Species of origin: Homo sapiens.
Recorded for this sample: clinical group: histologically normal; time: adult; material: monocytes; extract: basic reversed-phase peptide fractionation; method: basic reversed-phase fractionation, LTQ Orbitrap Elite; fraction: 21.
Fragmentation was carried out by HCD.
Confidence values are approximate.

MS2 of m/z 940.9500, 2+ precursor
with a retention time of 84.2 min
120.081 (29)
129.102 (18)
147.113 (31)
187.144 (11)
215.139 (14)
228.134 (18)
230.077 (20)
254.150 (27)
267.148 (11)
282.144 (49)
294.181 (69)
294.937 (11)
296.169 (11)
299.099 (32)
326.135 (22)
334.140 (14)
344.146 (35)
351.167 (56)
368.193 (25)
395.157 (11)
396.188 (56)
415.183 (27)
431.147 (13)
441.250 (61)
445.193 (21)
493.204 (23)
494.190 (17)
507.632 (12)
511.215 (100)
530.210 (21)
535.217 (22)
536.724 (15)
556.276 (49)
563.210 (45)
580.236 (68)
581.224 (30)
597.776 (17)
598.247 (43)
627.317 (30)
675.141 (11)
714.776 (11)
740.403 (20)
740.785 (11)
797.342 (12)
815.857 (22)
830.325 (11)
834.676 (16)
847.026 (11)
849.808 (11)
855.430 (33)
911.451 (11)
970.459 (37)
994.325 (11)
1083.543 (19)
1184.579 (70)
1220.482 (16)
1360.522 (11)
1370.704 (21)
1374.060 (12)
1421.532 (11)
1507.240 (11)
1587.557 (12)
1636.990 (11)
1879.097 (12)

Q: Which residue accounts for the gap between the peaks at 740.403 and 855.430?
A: Observed 115.027, residue mass 115.027, matched to aspartate (D).

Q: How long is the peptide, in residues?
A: 17 residues in total.

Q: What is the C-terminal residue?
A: Lysine, written K.

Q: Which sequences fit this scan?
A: (-17.03)-QGLNDSVTLDDLADFFK (0.99)

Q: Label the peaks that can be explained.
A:
120.081 imm(F)
129.102 y(1)-H2O
147.113 y(1)
187.144 internal-TL-CO
215.139 internal-TL
228.134 internal-LN
230.077 internal-ND
254.150 a(3)
282.144 b(3)
294.181 y(2)
334.140 internal-ADF
344.146 internal-LDD
368.193 a(4)
396.188 b(4)
415.183 internal-DDLA
441.250 y(3)
445.193 internal-TLDD
493.204 b(5)-H2O
494.190 b(5)-NH3
511.215 b(5)
556.276 y(4)
580.236 b(6)-H2O
581.224 b(6)-NH3
598.247 b(6)
627.317 y(5)
740.403 y(6)
855.430 y(7)
911.451 b(9)
970.459 y(8)
1083.543 y(9)
1184.579 y(10)
1370.704 y(12)

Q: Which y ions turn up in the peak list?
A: y1, y2, y3, y4, y5, y6, y7, y8, y9, y10 and y12.

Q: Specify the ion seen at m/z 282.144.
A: m/z 282.144: b(3), the first 3 residues (QGL), charge 1+.